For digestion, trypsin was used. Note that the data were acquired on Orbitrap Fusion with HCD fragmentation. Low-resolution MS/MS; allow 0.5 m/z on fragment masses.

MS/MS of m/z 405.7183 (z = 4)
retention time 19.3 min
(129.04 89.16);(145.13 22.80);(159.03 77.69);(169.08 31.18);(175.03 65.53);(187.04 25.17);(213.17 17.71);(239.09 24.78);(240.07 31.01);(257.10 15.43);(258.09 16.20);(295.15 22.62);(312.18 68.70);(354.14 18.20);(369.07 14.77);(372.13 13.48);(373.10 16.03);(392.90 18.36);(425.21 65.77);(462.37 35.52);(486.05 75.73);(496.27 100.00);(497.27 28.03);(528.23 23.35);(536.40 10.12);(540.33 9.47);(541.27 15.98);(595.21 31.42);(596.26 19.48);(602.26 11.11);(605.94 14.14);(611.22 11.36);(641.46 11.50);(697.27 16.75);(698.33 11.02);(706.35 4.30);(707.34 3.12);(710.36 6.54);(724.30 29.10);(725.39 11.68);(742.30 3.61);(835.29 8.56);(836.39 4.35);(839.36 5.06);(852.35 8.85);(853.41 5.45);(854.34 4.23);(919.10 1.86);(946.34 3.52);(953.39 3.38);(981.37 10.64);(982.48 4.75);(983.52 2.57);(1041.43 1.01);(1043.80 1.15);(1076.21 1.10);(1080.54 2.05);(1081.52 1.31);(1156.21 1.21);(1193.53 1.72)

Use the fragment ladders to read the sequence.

A neutral mass of 1618.844 Da follows from the precursor at m/z 405.7183 with charge 4+.

y series from the C-terminal end, starting value H2O + H+ (19.018):
y1 175.03: +156.01 = R
y2 312.18: +137.15 = H
y3 425.21: +113.03 = L/I
y4 496.27: +71.06 = A
y5 595.21: +98.94 = V
y6 724.30: +129.09 = E
y7 852.35: +128.05 = K/Q
y8 981.37: +129.02 = E
y9 1080.54: +99.17 = V
Spacing between the final y ion and MH+: 539.31 = a gap (residues unknown)

The b series is read from the N-terminus and starts from a proton (1.007):
b(n) 187.04: +186.03 = a gap, perhaps W, or A + D, or E + G, or S + V
b(n) 372.13: +185.09 = a gap, perhaps A + N, or G + K/Q
b(n) 540.33: +168.20 = a gap, perhaps A + P

Sequence with mass gaps: <gap 186.03><gap 185.09><gap 168.20>VE(K/Q)EVALHR. Read L as L or I.

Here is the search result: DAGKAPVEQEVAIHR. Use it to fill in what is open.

DA accounts for the 186.03 gap (calc. 186.064).
GK accounts for the 185.09 gap (calc. 185.116).
AP accounts for the 168.20 gap (calc. 168.090).
Peptide mass: 1618.843 Da (calculated).

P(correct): 0.99
Annotation: 175.03 (y1), 312.18 (y2), 425.21 (y3), 496.27 (y4), 595.21 (y5), 724.30 (y6), 852.35 (y7), 981.37 (y8), 1080.54 (y9), 541.27 (y9++), 187.04 (b2), 372.13 (b4), 540.33 (b6), 295.15 (y2-NH3), 706.35 (y6-H2O), 169.08 (b2-H2O), 354.14 (b4-H2O), 159.03 (a2), 213.17 (y3++ or b5-H2O++), 497.27 (y4 isotope), 725.39 (y6 isotope), 853.41 (y7 isotope), 982.48 (y8 isotope), 1081.52 (y9 isotope)